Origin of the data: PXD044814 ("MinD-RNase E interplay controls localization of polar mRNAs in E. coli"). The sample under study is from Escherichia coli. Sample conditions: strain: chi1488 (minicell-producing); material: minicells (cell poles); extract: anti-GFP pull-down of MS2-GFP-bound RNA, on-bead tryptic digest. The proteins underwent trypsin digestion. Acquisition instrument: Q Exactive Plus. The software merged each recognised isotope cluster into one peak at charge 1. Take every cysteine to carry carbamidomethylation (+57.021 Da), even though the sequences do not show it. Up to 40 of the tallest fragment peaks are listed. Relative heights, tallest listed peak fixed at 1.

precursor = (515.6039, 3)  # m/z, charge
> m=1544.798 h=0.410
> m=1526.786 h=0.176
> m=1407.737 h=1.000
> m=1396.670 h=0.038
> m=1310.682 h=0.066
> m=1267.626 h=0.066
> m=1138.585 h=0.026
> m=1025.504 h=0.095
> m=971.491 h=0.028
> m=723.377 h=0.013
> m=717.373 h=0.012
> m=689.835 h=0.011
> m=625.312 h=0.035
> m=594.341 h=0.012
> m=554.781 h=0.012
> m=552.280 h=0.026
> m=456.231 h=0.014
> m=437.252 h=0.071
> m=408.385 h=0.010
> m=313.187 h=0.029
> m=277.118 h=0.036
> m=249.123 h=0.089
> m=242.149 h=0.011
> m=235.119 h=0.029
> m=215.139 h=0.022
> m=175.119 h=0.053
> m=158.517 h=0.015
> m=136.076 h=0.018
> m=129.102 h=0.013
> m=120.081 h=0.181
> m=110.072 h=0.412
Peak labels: 175.119 [y1]; 437.252 [y3]; 552.280 [y4]; 1310.682 [y10]; 1407.737 [y11]; 235.119 [b2]; 554.781 [b9^2+]; 456.231 [y7-H2O^2+]; 1544.798 [precursor]; 215.139 [internal-TL]; 110.072 [imm(H)]; 136.076 [imm(Y)]
Candidate: HPQRPYTLDYVR
Confidence in the match: 90%
Modifications: none
Formula: C70H105N21O19
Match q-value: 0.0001
From protein: Acetyl-coenzyme A carboxylase carboxyl transferase subunit alpha (accA, P0ABD6)
Precursor neutral mass: 1543.790 Da